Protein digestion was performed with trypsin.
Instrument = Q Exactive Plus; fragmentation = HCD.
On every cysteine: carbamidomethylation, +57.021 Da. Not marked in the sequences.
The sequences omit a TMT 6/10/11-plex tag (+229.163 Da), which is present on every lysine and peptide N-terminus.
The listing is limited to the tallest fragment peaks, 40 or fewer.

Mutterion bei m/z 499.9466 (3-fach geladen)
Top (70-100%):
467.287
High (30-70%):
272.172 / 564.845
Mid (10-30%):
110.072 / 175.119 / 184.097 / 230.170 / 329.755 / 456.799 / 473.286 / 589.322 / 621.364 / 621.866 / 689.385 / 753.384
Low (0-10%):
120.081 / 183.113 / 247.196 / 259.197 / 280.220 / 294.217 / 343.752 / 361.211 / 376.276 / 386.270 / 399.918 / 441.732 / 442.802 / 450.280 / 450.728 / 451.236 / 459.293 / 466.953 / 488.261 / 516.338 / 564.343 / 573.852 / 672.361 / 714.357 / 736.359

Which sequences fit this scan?
KVPEFS(+79.97)PR - 99%

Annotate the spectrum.
120.081 is imm F | 175.119 is y1 | 230.170 is intact tag | 272.172 is y2 | 294.217 is b1^2 | 343.752 is b2^2 | 456.799 is b4^2 | 467.287 is precursor-98^3 | 488.261 is y4-98 | 564.845 is b6-98^2 | 714.357 is y6-98

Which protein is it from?
Structure-specific endonuclease subunit SLX4 (Slx4, Q6P1D7), residues 983 to 990.